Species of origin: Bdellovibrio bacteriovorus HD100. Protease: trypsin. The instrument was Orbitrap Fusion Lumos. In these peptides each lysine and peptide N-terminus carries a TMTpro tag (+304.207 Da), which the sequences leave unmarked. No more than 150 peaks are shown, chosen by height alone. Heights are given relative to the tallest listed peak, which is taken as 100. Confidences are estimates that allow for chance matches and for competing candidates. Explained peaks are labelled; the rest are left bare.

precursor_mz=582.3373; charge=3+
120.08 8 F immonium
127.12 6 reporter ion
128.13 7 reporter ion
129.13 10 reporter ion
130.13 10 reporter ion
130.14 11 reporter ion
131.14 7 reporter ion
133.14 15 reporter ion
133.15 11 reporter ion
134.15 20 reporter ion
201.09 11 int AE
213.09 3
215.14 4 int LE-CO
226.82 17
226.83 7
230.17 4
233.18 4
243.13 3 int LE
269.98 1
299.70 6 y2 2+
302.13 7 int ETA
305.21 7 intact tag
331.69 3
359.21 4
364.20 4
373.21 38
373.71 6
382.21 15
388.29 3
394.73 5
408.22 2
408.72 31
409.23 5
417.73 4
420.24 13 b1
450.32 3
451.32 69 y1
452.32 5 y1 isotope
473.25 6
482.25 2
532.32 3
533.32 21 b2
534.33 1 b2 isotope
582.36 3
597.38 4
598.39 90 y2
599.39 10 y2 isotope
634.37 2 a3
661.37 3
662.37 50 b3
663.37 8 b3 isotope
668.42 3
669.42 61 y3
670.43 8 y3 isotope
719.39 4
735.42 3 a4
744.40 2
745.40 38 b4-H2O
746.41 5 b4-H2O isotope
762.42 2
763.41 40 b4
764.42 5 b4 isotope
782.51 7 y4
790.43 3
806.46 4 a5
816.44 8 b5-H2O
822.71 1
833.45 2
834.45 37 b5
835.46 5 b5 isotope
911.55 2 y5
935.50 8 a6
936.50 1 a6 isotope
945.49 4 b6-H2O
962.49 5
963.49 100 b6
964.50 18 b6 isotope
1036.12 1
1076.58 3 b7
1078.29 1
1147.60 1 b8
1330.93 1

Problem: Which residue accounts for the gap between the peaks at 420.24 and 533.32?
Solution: The gap equals 113.08 and corresponds to leucine or isoleucine (L/I), which has a residue mass of 113.08.

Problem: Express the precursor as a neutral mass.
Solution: Applying (m/z − 1.00728) × 3 yields 1743.990 Da.

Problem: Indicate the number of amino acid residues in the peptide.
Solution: Residues: 10.

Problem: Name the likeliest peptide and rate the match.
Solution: DLETAEIAFK
Conf.: almost certain, 99%

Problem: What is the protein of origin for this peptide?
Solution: Type IV pilus biogenesis protein PilB (pilB, Q6MMW4), residues 396 to 405.

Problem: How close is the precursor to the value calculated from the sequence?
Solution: Computed m/z 582.3374, giving -0.2 ppm error.

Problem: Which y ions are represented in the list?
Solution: y1, y2, y3, y4 and y5.